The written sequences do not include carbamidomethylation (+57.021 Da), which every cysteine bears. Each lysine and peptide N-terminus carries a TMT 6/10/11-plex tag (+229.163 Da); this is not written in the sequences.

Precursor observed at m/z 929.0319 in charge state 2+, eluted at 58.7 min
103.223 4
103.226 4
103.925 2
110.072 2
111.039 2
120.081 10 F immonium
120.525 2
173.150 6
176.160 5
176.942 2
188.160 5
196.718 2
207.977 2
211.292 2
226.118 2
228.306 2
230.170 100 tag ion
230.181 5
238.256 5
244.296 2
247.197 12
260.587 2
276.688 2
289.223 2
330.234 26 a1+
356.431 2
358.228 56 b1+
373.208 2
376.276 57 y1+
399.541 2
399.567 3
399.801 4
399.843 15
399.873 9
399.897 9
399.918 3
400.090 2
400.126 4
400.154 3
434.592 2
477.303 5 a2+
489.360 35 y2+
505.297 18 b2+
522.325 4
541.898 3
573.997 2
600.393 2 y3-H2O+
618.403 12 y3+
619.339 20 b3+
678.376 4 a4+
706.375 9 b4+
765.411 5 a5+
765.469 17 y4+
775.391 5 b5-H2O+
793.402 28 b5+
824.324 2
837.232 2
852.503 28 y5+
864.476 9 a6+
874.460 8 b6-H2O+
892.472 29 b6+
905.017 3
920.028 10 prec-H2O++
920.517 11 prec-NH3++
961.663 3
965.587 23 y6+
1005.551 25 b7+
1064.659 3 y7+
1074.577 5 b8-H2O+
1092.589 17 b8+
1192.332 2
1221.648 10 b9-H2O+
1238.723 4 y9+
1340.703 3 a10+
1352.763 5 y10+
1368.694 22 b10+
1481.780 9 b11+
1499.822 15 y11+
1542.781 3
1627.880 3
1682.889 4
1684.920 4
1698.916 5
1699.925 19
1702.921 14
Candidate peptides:
* QFNSSVLSFEIK	almost certain
Mods: only the fixed ones
Theoretical neutral mass: 1856.0449 Da
Bond coverage: 11 of 11
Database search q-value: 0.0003
Observed mass: 1856.049 Da

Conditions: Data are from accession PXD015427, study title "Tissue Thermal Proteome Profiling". Sample species: Rattus norvegicus. Enzymatic digestion was performed using trypsin. Instrument: Q Exactive (fragmentation by HCD).